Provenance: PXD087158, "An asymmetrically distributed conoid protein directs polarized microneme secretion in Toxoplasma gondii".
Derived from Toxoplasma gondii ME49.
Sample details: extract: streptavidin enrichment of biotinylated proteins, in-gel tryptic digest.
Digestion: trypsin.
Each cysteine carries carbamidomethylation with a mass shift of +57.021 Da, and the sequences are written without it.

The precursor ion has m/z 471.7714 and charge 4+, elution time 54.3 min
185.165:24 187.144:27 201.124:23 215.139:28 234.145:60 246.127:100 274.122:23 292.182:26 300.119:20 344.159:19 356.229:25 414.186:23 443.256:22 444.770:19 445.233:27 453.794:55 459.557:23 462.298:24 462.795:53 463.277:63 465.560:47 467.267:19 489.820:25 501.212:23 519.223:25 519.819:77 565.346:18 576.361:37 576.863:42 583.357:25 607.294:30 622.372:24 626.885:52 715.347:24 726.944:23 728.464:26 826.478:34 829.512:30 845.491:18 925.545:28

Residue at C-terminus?
Lysine (K)

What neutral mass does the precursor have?
The calculation (m/z − 1.00728) × 4 returns 1883.056 Da.

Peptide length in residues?
The peptide has 17 residues.

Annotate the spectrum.
246.127 a2; 519.819 y9^2; 463.277 y8^2; 234.145 y2; 626.885 y11^2; 576.863 y10^2 13C; 576.361 y10^2; 826.478 y7; 215.139 y4-NH3^2; 925.545 y8; 292.182 y5^2; 519.223 b5; 356.229 y6^2; 583.357 y5; 715.347 b7-H2O; 201.124 IS internal; 274.122 b2; 501.212 b5-H2O; 726.944 y13^2; 467.267 precursor-H2O^4; 565.346 y5-H2O

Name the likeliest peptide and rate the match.
CISASLTLLVDKHIVSK
How sure: 99%

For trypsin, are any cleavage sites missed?
Yes: after K12 (1 in all).

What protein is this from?
MA3 domain-containing protein (TGME49_286750, A0A125YUI4), residues 134 to 150.

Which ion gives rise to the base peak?
The annotation at m/z 246.127 is a2, which stands for the first 2 residues (CI), charge 1+, minus CO.